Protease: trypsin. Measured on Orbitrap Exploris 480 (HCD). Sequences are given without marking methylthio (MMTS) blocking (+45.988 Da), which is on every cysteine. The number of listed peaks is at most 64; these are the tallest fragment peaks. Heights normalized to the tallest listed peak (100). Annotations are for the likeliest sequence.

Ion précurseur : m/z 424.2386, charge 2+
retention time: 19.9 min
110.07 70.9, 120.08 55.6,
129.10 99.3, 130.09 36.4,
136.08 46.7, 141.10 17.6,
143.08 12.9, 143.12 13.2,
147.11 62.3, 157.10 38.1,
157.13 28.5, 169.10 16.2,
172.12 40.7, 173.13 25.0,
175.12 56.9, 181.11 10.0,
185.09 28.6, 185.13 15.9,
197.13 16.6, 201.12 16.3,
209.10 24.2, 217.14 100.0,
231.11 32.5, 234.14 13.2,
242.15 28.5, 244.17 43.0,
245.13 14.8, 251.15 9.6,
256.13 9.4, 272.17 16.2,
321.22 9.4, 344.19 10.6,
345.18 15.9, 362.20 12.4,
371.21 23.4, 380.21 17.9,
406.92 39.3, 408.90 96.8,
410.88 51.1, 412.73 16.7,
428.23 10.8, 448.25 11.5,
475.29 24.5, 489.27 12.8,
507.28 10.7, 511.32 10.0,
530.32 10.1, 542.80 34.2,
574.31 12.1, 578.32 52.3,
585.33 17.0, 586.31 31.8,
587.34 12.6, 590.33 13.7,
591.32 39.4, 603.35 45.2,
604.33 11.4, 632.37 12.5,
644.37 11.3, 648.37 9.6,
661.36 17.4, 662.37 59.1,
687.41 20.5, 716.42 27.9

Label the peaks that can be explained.
m/z 147.11: y1 +K
m/z 234.14: y2 +S
m/z 362.20: y3 +Q
m/z 475.29: y4 +I
m/z 603.35: y5 +Q
m/z 716.42: y6 +L
m/z 245.13: b2 +ML
m/z 129.10: y1-H2O
m/z 130.09: y1-NH3
m/z 344.19: y3-H2O
m/z 345.18: y3-NH3
m/z 585.33: y5-H2O
m/z 586.31: y5-NH3
m/z 217.14: a2

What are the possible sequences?
MLQIQSK
Posterior probability: 0.99

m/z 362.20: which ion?
m/z 362.20 is due to y3, that is, the last 3 residues (QSK), charge 1+.

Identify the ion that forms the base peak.
The peak at m/z 217.14 is assigned to a2, which represents the first 2 residues (ML), charge 1+, minus CO.

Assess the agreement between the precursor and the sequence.
The theoretical value, m/z 424.2389, yields a relative error of -0.8 ppm.